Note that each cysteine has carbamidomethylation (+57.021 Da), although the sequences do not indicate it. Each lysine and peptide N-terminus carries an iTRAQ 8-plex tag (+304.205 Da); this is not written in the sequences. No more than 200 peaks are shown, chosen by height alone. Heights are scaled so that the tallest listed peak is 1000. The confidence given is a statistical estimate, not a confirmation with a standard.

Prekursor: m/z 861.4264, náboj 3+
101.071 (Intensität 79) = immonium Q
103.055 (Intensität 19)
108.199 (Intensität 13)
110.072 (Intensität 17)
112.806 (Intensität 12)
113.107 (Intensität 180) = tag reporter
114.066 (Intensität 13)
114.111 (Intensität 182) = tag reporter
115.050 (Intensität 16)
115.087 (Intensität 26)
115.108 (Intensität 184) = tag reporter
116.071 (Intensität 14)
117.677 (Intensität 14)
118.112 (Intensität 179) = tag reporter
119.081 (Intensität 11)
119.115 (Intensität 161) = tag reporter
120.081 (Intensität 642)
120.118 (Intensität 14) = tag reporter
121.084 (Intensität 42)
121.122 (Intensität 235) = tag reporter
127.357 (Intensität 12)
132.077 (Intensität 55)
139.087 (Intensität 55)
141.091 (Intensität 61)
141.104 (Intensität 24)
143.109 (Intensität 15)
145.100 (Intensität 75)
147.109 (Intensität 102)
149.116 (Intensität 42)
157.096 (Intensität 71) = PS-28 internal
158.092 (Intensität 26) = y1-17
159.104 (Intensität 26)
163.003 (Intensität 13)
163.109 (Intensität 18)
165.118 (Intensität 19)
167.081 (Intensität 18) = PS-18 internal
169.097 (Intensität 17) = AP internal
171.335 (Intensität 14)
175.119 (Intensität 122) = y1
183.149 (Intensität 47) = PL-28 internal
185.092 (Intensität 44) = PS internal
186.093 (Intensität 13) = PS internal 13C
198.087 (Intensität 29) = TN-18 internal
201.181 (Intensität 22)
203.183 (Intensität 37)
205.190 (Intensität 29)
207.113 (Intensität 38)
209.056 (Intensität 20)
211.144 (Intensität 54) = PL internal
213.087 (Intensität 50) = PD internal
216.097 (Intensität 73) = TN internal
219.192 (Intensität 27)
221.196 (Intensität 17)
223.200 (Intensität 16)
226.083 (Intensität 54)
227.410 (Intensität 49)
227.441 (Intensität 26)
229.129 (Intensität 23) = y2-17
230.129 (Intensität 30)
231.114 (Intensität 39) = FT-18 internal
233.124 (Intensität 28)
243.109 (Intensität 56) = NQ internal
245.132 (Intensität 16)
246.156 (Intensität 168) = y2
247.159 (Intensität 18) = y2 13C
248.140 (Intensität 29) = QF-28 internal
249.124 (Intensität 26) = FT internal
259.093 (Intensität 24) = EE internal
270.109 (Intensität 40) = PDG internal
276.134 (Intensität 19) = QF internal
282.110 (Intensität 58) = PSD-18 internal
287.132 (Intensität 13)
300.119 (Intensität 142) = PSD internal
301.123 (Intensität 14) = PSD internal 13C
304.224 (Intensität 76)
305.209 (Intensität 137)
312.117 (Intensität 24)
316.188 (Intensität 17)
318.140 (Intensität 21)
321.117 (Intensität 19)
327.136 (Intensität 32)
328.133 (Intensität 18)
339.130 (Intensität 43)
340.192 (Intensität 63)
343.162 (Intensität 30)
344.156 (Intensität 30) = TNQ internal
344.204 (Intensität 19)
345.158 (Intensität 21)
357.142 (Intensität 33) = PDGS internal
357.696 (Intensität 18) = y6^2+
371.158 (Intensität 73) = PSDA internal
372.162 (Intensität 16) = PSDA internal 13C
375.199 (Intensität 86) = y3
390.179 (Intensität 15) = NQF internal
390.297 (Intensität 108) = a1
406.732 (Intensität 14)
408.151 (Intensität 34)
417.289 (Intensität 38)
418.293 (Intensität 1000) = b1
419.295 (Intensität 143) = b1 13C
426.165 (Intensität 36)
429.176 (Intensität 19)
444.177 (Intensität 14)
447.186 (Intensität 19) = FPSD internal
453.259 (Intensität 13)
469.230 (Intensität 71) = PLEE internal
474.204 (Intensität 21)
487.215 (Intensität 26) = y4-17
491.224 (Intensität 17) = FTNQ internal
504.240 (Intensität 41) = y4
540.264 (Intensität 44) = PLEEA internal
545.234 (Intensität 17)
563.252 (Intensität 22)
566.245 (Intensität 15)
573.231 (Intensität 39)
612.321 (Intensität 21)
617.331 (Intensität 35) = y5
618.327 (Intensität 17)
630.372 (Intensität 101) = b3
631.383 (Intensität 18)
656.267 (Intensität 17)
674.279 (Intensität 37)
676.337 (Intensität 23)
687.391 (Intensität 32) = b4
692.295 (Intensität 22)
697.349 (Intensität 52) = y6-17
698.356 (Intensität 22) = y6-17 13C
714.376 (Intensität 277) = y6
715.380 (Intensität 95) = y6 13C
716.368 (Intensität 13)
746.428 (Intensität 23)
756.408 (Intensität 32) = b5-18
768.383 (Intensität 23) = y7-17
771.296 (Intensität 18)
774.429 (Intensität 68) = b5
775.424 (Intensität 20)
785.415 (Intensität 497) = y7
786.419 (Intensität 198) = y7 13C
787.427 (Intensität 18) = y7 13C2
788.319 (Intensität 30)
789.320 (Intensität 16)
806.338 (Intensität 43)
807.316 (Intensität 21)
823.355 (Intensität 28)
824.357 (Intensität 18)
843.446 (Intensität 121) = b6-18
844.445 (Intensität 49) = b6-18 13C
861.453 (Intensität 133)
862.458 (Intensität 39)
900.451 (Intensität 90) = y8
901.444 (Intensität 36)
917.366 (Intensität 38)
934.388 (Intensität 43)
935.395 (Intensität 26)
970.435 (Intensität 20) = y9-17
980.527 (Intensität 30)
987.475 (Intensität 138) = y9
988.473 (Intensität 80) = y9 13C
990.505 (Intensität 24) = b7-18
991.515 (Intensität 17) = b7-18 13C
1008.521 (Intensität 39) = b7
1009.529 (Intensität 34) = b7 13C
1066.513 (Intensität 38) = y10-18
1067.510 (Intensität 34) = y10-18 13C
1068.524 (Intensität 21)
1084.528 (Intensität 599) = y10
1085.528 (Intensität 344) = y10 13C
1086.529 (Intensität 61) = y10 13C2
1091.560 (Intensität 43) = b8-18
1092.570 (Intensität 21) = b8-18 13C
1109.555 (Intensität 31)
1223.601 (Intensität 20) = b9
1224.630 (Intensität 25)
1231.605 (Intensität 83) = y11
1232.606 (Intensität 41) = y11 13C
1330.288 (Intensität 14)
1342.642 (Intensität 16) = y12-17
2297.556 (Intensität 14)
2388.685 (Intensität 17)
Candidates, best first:
#1 LPDGSSFTNQFPSDAPLEEAR (0.99)
Modified residues: only the fixed ones | Elemental formula: C106[13C]7H172N29[15N]O39 | Explained intensity: 69% | Cleavages seen: 17 of 20 | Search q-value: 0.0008

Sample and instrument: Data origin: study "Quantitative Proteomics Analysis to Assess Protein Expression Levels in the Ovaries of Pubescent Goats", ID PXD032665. Origin (species): Capra hircus. Experimental condition: strain: Anhui white goat; material: ovary; itraq mix: prepubertal and pubertal ovaries. Enzyme used for proteolysis: trypsin. Mass spectrometer: Q Exactive HF.